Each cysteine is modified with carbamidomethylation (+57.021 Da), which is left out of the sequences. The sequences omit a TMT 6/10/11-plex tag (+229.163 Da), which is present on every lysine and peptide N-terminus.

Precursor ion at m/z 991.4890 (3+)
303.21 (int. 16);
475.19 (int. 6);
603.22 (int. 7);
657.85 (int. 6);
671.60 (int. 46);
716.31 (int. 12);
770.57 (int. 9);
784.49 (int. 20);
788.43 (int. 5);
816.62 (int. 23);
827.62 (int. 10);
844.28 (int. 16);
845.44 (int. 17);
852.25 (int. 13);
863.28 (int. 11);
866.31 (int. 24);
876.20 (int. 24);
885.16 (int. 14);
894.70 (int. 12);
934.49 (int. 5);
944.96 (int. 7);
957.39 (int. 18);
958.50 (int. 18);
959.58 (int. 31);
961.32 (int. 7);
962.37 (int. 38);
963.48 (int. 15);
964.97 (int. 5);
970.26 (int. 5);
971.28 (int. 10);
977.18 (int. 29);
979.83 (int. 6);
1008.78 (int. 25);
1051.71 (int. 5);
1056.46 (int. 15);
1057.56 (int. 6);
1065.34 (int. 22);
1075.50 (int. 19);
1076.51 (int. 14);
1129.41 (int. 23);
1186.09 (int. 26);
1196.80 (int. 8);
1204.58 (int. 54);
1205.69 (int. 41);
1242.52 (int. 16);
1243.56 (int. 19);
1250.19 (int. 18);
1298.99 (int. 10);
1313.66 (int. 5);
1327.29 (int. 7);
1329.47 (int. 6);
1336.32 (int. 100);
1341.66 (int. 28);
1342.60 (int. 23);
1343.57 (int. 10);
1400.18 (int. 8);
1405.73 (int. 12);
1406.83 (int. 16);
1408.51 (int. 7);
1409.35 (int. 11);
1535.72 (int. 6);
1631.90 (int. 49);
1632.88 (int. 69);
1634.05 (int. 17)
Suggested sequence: FACN(-nh3)GTVIEHPEYGEVIQLQGDQR
Posterior probability: 0.70
Close rivals: none
Precursor neutral mass: 2971.445 Da
Assigned peaks: b9 (1204.58), y14 (1631.90), b10++ (671.60), b9 iso1 (1205.69), b7 (962.37), b10 (1341.66), b16++ (1008.78), y23+++ or b13++ (866.31), b10 iso1 (1342.60), b18++ (1129.41), y14++ (816.62), b17++ (1065.34), b12++ (784.49), b8 (1075.50), y8 (957.39), b6-H2O (845.44), y7 (844.28), y11 (1242.52), y2 (303.21), y9 (1056.46), b7 iso1 (963.48), y15++ (885.16), b8 iso1 (1076.51), y12 (1405.73), y6 (716.31), b14++ (894.70), b6 (863.28), y23++ (1298.99), y5 (603.22), y4 (475.19), a10 (1313.66), a7 (934.49)

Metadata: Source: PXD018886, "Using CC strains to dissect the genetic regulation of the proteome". Sample species: Mus musculus. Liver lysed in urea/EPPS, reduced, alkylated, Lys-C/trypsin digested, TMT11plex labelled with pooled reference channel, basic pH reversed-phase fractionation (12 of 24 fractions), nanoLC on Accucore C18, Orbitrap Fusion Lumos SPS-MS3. The digesting enzyme was trypsin. Acquisition: CID on Orbitrap Fusion Lumos. Fragment m/z values are accurate only to about 0.5.